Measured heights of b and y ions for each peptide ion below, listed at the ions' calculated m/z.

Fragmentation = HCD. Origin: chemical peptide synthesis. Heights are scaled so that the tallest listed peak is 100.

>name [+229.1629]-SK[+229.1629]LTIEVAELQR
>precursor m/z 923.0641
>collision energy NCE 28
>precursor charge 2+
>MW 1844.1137
* 175.119, 56 = y1
* 303.178, 7 = y2
* 317.202, 7 = b1
* 416.262, 37 = y3
* 565.863, 34 = b6^2+
* 615.397, 33 = b7^2+
* 650.916, 38 = b8^2+
* 674.460, 18 = b2
* 715.437, 100 = b9^2+
* 764.967, 17 = y11^2+
* 771.979, 18 = b10^2+
* 787.544, 16 = b3
* 836.008, 22 = b11^2+
* 888.592, 18 = b4
* 1001.676, 14 = b5
* 1058.584, 28 = y9
* 1130.719, 44 = b6
* 1171.668, 20 = y10
* 1229.787, 18 = b7
* 1300.824, 19 = b8
* 1429.867, 38 = b9
* 1542.951, 13 = b10
* 1671.009, 27 = b11

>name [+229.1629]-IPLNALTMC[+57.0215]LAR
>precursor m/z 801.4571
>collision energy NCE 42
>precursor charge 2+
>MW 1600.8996
* 175.119, 58 = y1
* 246.156, 9 = y2
* 343.254, 100 = b1
* 359.240, 8 = y3
* 440.307, 8 = b2
* 519.271, 10 = y4
* 553.391, 7 = b3
* 650.311, 10 = y5
* 667.434, 12 = b4
* 738.471, 17 = b5
* 751.359, 16 = y6
* 851.555, 8 = b6
* 864.443, 11 = y7
* 935.480, 14 = y8
* 952.603, 5 = b7
* 1049.523, 22 = y9
* 1162.607, 9 = y10
* 1259.660, 90 = y11

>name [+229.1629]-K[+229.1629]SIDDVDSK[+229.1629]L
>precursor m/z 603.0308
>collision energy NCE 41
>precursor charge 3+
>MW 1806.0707
* 132.102, 1 = y1
* 294.218, 11 = b1^2+
* 337.734, 25 = b2^2+
* 394.276, 6 = b3^2+
* 451.789, 57 = b4^2+
* 489.360, 15 = y2
* 509.303, 100 = b5^2+
* 558.837, 5 = b6^2+
* 576.392, 58 = y3
* 587.428, 13 = b1
* 616.350, 33 = b7^2+
* 659.866, 4 = b8^2+
* 674.460, 6 = b2
* 691.419, 22 = y4
* 787.544, 2 = b3
* 790.487, 17 = y5
* 902.571, 10 = b4
* 905.514, 12 = y6
* 1017.598, 18 = b5
* 1020.541, 8 = y7
* 1116.667, 1 = b6
* 1133.625, 2 = y8
* 1220.657, 5 = y9
* 1231.693, 10 = b7
* 1318.725, 2 = b8

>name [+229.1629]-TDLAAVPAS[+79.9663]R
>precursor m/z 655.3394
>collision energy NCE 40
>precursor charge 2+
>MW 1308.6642
* 175.119, 24 = y1
* 331.218, 26 = b1
* 446.245, 80 = b2
* 559.329, 27 = b3
* 630.366, 59 = b4
* 701.403, 100 = b5
* 800.472, 41 = b6

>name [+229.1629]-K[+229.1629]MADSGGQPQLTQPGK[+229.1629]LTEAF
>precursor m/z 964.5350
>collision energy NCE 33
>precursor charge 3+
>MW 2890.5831
* 166.086, 3 = y1
* 237.123, 3 = y2
* 294.218, 1 = b1^2+
* 359.738, 1 = b2^2+
* 395.257, 2 = b3^2+
* 452.770, 37 = b4^2+
* 496.286, 3 = b5^2+
* 524.797, 4 = b6^2+
* 546.319, 21 = y8^2+
* 553.307, 12 = b7^2+
* 587.428, 6 = b1
* 617.337, 100 = b8^2+
* 665.863, 9 = b9^2+
* 718.469, 2 = b2
* 729.892, 54 = b10^2+
* 786.434, 18 = b11^2+
* 789.506, 2 = b3
* 829.969, 6 = y13^2+
* 836.958, 9 = b12^2+
* 900.988, 6 = b13^2+
* 904.533, 9 = b4
* 937.556, 2 = y6
* 991.565, 2 = b5
* 994.577, 4 = y7
* 1048.586, 2 = b6
* 1091.630, 49 = y8
* 1105.608, 5 = b7
* 1156.654, 1 = b16^2+
* 1219.688, 5 = y9
* 1233.666, 24 = b8
* 1320.736, 6 = y10
* 1433.820, 1 = y11

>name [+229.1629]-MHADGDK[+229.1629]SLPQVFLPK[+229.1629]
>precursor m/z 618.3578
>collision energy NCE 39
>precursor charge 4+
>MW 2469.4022
* 237.168, 17 = y2^2+
* 249.638, 2 = b2^2+
* 285.157, 2 = b3^2+
* 293.710, 1 = y3^2+
* 342.670, 4 = b4^2+
* 361.211, 4 = b1
* 376.276, 30 = y1
* 405.218, 7 = b7^3+
* 428.695, 3 = b6^2+
* 434.229, 23 = b8^3+
* 471.924, 14 = b9^3+
* 473.328, 100 = y2
* 498.270, 5 = b2
* 504.274, 3 = b10^3+
* 546.961, 6 = b11^3+
* 569.307, 2 = b3
* 579.983, 2 = b12^3+
* 586.413, 8 = y3
* 596.366, 1 = y12^3+
* 607.324, 5 = b7^2+
* 650.840, 15 = b8^2+
* 684.334, 5 = b4
* 707.382, 40 = b9^2+
* 733.481, 6 = y4
* 755.908, 2 = b10^2+
* 819.937, 25 = b11^2+
* 832.549, 2 = y5
* 856.382, 2 = b6
* 869.472, 7 = b12^2+
* 943.006, 3 = b13^2+

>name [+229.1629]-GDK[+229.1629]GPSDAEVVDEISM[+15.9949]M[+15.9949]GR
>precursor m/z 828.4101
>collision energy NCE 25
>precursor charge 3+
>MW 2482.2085
* 175.119, 4 = y1
* 379.176, 2 = y3
* 380.242, 2 = b3^2+
* 402.219, 15 = b2
* 408.753, 2 = b4^2+
* 500.795, 4 = b6^2+
* 558.308, 100 = b7^2+
* 593.827, 8 = b8^2+
* 613.243, 9 = y5
* 658.348, 29 = b9^2+
* 707.883, 47 = b10^2+
* 726.327, 7 = y6
* 757.417, 37 = b11^2+
* 814.930, 49 = b12^2+
* 855.370, 17 = y7
* 879.452, 24 = b13^2+
* 935.994, 16 = b14^2+
* 970.397, 18 = y8
* 979.510, 6 = b15^2+
* 1041.506, 16 = y17^2+
* 1053.027, 3 = b16^2+
* 1069.465, 14 = y9
* 1155.056, 3 = b18^2+
* 1168.534, 7 = y10
* 1368.613, 26 = y12

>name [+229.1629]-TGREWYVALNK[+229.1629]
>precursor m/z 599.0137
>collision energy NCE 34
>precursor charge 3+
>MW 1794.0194
* 245.663, 2 = y2^2+
* 272.674, 16 = b3^2+
* 302.205, 4 = y3^2+
* 331.218, 5 = b1
* 337.195, 23 = b4^2+
* 376.276, 62 = y1
* 388.239, 2 = b2
* 430.235, 16 = b5^2+
* 490.319, 100 = y2
* 511.766, 51 = b6^2+
* 561.301, 58 = b7^2+
* 596.819, 97 = b8^2+
* 603.403, 75 = y3
* 653.361, 31 = b9^2+
* 674.440, 88 = y4
* 710.383, 17 = b10^2+
* 732.912, 5 = y10^2+
* 773.508, 27 = y5
* 936.572, 7 = y6
* 1022.526, 7 = b6
* 1121.594, 5 = b7
* 1192.631, 5 = b8
* 1251.693, 3 = y8
* 1305.715, 3 = b9

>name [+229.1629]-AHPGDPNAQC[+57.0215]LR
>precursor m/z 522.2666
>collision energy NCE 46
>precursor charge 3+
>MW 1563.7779
* 175.119, 24 = y1
* 219.637, 7 = b2^2+
* 268.163, 2 = b3^2+
* 288.203, 7 = y2
* 296.674, 7 = b4^2+
* 301.207, 100 = b1
* 354.187, 16 = b5^2+
* 438.266, 92 = b2
* 448.234, 11 = y3
* 459.735, 1 = b7^2+
* 576.292, 10 = y4
* 592.340, 3 = b4
* 647.329, 19 = y5
* 707.367, 10 = b5
* 761.372, 17 = y6
* 858.425, 33 = y7
* 1030.474, 1 = y9